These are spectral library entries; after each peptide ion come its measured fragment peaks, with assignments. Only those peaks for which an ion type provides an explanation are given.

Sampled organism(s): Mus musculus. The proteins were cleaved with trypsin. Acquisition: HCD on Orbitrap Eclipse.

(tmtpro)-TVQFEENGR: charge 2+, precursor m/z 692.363
346.1834|999 y3+
633.3890|917 b3+
475.2260|774 y4+
406.2621|635 b1+
505.3308|579 b2+
978.4626|563 y8+
175.1189|482 y1+
909.4995|431 b5+
780.4573|393 b4+
329.1571|372 y3-NH3+
879.3949|340 y7+
751.3368|325 y6+
1038.5413|279 b6+
158.0924|278 y1-NH3+
305.2147|232 intact tag
120.0807|221 immonium F
232.1405|212 y2+
683.3575|196 parent-H2O++
604.2686|187 y5+
683.8501|185 parent-NH3++
862.3690|153 y7-NH3+
215.1140|135 y2-NH3+
112.0869|130 immonium R-NH3
752.4624|124 a4+
477.3356|108 a2+
378.2672|107 a1+
605.3945|105 a3+
861.3852|103 y7-H2O+
405.1771|93 int. QFE
734.3099|92 y6-NH3+
457.2156|89 y4-H2O+
458.1995|88 y4-NH3+
487.3202|88 b2-H2O+
881.5046|77 a5+
388.1504|75 int. FEE-H2O
406.1611|67 int. FEE
375.2026|64 int. VQF
1010.5464|60 a6+
534.2198|53 int. QFEE
Confidence: firm, 99%

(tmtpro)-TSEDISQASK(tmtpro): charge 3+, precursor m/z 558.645
737.3622|999 b4+
538.3519|408 y2+
609.3887|274 y3+
451.3199|195 y1+
850.4470|131 b5+
622.3365|126 b3+
919.4681|106 b6-H2O+
216.0979|91 int. SQ
406.2621|75 b1+
937.4787|59 b6+
720.4207|58 y4-NH3+
493.2941|56 b2+
305.2147|46 intact tag
360.2223|42 y4-H2O++
201.1233|36 int. IS
824.4789|35 y5+
737.4457|34 y4+
719.3528|30 b4-H2O+
269.6800|29 y2++
822.4523|29 a5+
591.3785|26 y3-H2O+
475.2836|25 b2-H2O+
287.1353|22 int. SQA
332.1091|18 int. SED
594.3418|16 a3+
520.3416|15 y2-H2O+
604.3260|11 b3-H2O+
183.1127|11 int. IS-H2O
245.0770|11 int. ED
198.0873|10 int. SQ-H2O
Confidence: firm, 99%

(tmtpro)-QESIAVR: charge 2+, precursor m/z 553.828
175.1189|999 y1+
833.4680|615 b5+
649.3475|541 b3+
545.3406|525 y5+
762.4312|407 b4+
562.3156|256 b2+
433.2730|202 b1+
674.3829|176 y6+
257.1611|168 y2-NH3+
631.3368|167 b3-H2O+
328.1982|145 y3-NH3+
158.0924|132 y1-NH3+
345.2247|120 y3+
544.8229|108 parent-H2O++
734.4362|102 a4+
932.5370|98 b6+
458.3084|91 y4+
274.1878|81 y2+
744.4201|77 b4-H2O+
305.2148|61 intact tag
405.2781|46 a1+
805.4726|42 a5+
112.0869|40 immonium R-NH3
534.3208|37 a2+
401.2032|37 int. ESIA
272.1608|36 int. SIA
621.3524|35 a3+
157.1085|30 y1-H2O+
527.3306|28 y5-H2O+
904.5412|24 a6+
815.4583|21 b5-H2O+
656.3724|20 y6-H2O+
Confidence: firm, 99%

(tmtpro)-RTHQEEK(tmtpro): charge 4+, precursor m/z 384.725
350.2143|999 b3++
451.3192|698 y1+
305.2141|436 intact tag
110.0710|369 immonium H
414.2435|150 b4++
580.3616|133 y2+
478.7651|125 b5++
231.1613|125 b1++
545.3359|109 b2-NH3+
233.8120|106 b3+++
341.7012|82 b3-NH3++
405.7305|77 b4-NH3++
470.2518|62 b5-NH3++
281.6850|55 b2++
410.2298|53 y4-H2O++
341.2089|52 b3-H2O++
699.4208|44 b3+
276.4991|34 b4+++
112.0865|29 immonium R-NH3
226.1634|28 y1++
Confidence: good, 95%

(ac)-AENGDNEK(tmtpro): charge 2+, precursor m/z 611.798
451.3192|999 y1+
580.3620|354 y2+
694.4045|335 y3+
226.0822|273 int. EN-H2O
305.2146|227 intact tag
562.3517|218 y2-H2O+
866.4523|187 y5+
114.0549|184 b1+
243.0976|177 b2+
244.0929|131 int. EN
809.4310|123 y4+
677.3782|122 y3-NH3+
172.0716|92 int. NG
414.1617|78 b4+
283.1039|77 int. ENG-H2O
287.0988|72 int. NGD
849.4260|70 y5-NH3+
792.4047|44 y4-NH3+
963.4681|40 y6-NH3+
357.1405|39 b3+
416.1410|38 int. ENGD
980.4948|34 y6+
216.0979|32 int. EN-CO
676.3941|29 y3-H2O+
848.4415|28 y5-H2O+
301.1145|25 int. ENG
144.0767|25 int. NG-CO
173.0556|24 int. GD
396.1513|20 b4-H2O+
791.4209|17 y4-H2O+
511.1784|16 b5-H2O+
230.0771|15 int. DN
Confidence: firm, 99%